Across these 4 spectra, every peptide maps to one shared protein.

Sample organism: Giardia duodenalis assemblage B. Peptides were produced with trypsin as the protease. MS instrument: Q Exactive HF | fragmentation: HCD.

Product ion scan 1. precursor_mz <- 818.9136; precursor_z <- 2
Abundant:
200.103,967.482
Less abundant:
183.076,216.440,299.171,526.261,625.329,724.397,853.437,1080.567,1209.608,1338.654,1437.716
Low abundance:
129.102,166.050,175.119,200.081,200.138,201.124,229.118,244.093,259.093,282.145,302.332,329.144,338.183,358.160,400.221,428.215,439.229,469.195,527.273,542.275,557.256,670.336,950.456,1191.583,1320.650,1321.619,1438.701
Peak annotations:
* 175.119 = y1+ +R
* 338.183 = y2+ +Y
* 439.229 = y3+ +T
* 526.261 = y4+ +S
* 625.329 = y5+ +V
* 724.397 = y6+ +V
* 853.437 = y7+ +E
* 967.482 = y8+ +N
* 1080.567 = y9+ +I
* 1209.608 = y10+ +E
* 1338.654 = y11+ +E
* 1437.716 = y12+ +V
* 200.103 = b2+ +AQ
* 299.171 = b3+ +V
* 428.215 = b4+ +E
* 557.256 = b5+ +E
* 670.336 = b6+ +I
* 950.456 = y8-NH3+
* 1320.650 = y11-H2O+
* 1321.619 = y11-NH3+
* 183.076 = b2-NH3+
* 282.145 = b3-NH3+
* 400.221 = a4+
* 201.124 = int(VE-CO)
* 229.118 = int(VE)
* 244.093 = int(NE)
* 259.093 = int(EE)
* 358.160 = int(VEE)
Possible identities: {"AQVEEINEVVSTYR": 0.99}

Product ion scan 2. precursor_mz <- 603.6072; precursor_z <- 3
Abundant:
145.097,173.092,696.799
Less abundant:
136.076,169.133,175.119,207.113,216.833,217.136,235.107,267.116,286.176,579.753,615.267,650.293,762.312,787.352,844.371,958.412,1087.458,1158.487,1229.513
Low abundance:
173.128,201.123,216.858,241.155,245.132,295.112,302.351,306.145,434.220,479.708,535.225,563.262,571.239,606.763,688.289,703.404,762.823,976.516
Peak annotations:
* 175.119 = y1+ +R
* 434.220 = y3+ +C[+57.0215]V
* 563.262 = y4+ +E
* 650.293 = y5+ +S
* 787.352 = y6+ +H
* 844.371 = y7+ +G
* 958.412 = y8+ +N
* 479.708 = y8++
* 1087.458 = y9+ +E
* 1158.487 = y10+ +A
* 579.753 = y10++
* 1229.513 = y11+ +A
* 615.267 = y11++
* 696.799 = y12++ +Y
* 762.312 = y13++ +M
* 173.092 = b2+ +TA
* 286.176 = b3+ +L
* 688.289 = b13++
* 535.225 = y9-H2O++
* 571.239 = y10-NH3++
* 606.763 = y11-NH3++
* 145.097 = a2+
* 207.113 = int(YA-CO)
* 217.136 = int(LM-CO)
* 235.107 = int(YA)
* 245.132 = int(LM)
* 267.116 = int(MY-CO)
* 295.112 = int(MY)
* 306.145 = int(YAA)
* 136.076 = imm. Y
Possible identities: {"TALMYAAENGHSEC[+57.0215]VR": 0.99}

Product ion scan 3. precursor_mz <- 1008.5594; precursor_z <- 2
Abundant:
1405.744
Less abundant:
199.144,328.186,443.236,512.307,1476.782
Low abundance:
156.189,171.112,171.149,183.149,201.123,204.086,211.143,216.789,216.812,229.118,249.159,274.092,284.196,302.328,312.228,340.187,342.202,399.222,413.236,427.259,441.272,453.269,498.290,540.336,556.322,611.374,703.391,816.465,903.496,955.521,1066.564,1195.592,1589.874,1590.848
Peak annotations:
* 443.236 = y4+
* 556.322 = y5+ +L
* 703.391 = y6+ +F
* 816.465 = y7+ +I
* 903.496 = y8+ +S
* 1066.564 = y9+ +Y
* 1195.592 = y10+ +E
* 1405.744 = y12+ +PL
* 1476.782 = y13+ +A
* 1589.874 = y14+ +L
* 199.144 = b2+ +VV
* 328.186 = b3+ +E
* 427.259 = b4+ +V
* 540.336 = b5+ +L
* 611.374 = b6+ +A
* 171.149 = a2+
* 183.149 = int(PL-CO)
* 201.123 = int(SI)
* 211.143 = int(PL)
* 229.118 = int(VE)
* 284.196 = int(VLA)
* 340.187 = int(PLE)
* 342.202 = int(EVL)
* 413.236 = int(EVLA)
* 441.272 = int(VEVL)
Possible identities: {"VVEVLAPLEYSIFLPNGR": 0.99}

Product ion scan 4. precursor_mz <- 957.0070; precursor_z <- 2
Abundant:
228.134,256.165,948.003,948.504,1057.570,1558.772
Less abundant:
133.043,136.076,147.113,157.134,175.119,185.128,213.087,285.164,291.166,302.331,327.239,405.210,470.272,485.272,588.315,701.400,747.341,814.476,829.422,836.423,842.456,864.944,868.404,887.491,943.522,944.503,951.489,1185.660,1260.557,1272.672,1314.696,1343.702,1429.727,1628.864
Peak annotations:
* 175.119 = y1+ +R
* 588.315 = y5+
* 701.400 = y6+ +L
* 814.476 = y7+ +I
* 943.522 = y8+ +E
* 1057.570 = y9+ +N
* 1185.660 = y10+ +K
* 1314.696 = y11+ +E
* 1429.727 = y12+ +D
* 1558.772 = y13+ +E
* 829.422 = y14++ +V
* 864.944 = y15++ +A
* 185.128 = b2+ +AL
* 256.165 = b3+ +A
* 157.134 = a2+
* 948.003 = precursor-H2O++
* 228.134 = int(LN)
* 485.272 = int(KNEI)
* 948.504 = precursor-H2O++ M+1
Possible identities: {"ALAVEDEKNEILNEVAR": 0.99}

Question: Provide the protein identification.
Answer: Protein 21.1 (QR46_0232, A0A132P0C5).

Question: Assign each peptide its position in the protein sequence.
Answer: VVEVLAPLEYSIFLPNGR (82-99), AQVEEINEVVSTYR (451-464), ALAVEDEKNEILNEVAR (467-483), TALMYAAENGHSECVR (669-684).

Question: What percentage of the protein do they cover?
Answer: In residues: 65 of 786, or 8%.